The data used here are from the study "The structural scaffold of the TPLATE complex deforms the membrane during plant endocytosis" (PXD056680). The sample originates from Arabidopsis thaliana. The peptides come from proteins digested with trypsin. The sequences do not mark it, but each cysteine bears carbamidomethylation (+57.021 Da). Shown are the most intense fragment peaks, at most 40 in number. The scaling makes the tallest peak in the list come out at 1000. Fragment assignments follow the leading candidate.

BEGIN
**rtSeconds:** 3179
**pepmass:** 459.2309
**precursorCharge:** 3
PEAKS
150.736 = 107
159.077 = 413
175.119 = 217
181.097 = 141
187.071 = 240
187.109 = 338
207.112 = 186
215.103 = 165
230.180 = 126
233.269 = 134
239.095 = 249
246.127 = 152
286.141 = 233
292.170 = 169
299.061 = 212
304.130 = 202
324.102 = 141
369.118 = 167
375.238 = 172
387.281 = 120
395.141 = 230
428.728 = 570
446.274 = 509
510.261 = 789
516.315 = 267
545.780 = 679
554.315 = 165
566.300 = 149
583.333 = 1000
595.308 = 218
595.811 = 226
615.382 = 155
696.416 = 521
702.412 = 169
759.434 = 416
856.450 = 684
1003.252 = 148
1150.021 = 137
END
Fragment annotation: 175.119 (y1 +R), 375.238 (y3 +LS), 446.274 (y4 +A), 583.333 (y5 +H), 292.170 (y5^2), 696.416 (y6 +I), 856.450 (y7 +C), 428.728 (y7^2), 510.261 (y8^2 +Y), 545.780 (y9^2 +A), 595.308 (y10^2 +V), 187.071 (b2 +AD), 286.141 (b3 +V), 566.300 (y5-NH3), 159.077 (a2), 187.109 (DV-CO internal), 215.103 (DV internal), 324.102 (YC internal), 395.141 (AYC internal), 595.811 (y10^2 M+1)
Top candidate: ADVAYCIHALSR
Reliability: 99%
PTMs: only the fixed ones
Formula: C59H94N18O18S
Theoretical neutral mass: 1374.6714 Da
Precursor mass error: -0.4 ppm
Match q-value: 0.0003
Neutral mass: 1374.671 Da
Stretches of unproven order: A1-D2, L10-S11